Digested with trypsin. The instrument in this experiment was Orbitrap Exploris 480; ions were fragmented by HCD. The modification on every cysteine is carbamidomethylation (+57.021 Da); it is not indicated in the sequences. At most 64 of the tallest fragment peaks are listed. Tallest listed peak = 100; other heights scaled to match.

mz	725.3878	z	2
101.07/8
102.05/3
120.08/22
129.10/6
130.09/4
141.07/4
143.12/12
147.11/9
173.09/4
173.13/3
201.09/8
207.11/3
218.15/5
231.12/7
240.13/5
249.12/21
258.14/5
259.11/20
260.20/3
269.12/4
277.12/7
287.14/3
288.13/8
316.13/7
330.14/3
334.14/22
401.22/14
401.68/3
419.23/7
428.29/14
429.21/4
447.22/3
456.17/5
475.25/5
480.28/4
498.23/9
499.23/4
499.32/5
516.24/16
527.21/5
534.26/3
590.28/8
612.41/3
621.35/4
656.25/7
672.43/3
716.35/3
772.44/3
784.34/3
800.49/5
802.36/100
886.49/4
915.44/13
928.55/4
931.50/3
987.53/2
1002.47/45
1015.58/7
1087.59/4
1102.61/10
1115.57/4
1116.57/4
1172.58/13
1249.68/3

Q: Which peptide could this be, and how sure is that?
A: EAFSSQQDLALLK
Match confidence: 90%

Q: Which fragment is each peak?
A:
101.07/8 [imm. Q]
102.05/3 [a1]
120.08/22 [imm. F]
129.10/6 [y1-H2O]
130.09/4 [y1-NH3]
141.07/4 [?]
143.12/12 [?]
147.11/9 [y1]
173.09/4 [a2]
173.13/3 [?]
201.09/8 [b2]
207.11/3 [?]
218.15/5 [?]
231.12/7 [?]
240.13/5 [?]
249.12/21 [?]
258.14/5 [?]
259.11/20 [?]
260.20/3 [y2]
269.12/4 [?]
277.12/7 [?]
287.14/3 [?]
288.13/8 [?]
316.13/7 [?]
330.14/3 [b3-H2O]
334.14/22 [?]
401.22/14 [?]
401.68/3 [?]
419.23/7 [?]
428.29/14 [?]
429.21/4 [?]
447.22/3 [?]
456.17/5 [?]
475.25/5 [?]
480.28/4 [?]
498.23/9 [?]
499.23/4 [?]
499.32/5 [?]
516.24/16 [?]
527.21/5 [?]
534.26/3 [?]
590.28/8 [?]
612.41/3 [?]
621.35/4 [?]
656.25/7 [?]
672.43/3 [y6]
716.35/3 [?]
772.44/3 [?]
784.34/3 [?]
800.49/5 [y7]
802.36/100 [?]
886.49/4 [?]
915.44/13 [?]
928.55/4 [y8]
931.50/3 [?]
987.53/2 [?]
1002.47/45 [?]
1015.58/7 [y9]
1087.59/4 [?]
1102.61/10 [y10]
1115.57/4 [?]
1116.57/4 [?]
1172.58/13 [?]
1249.68/3 [y11]
Probably co-isolated: EFGISIPDDQAEK, charge 2, m/z 724.85; its peaks: 277.12: b2, 334.14: b3, 447.22: b4, 475.25: y4, 534.26: b5, 590.28: y5, 802.36: y7, 915.44: y8, 1002.47: y9, 1172.58: y11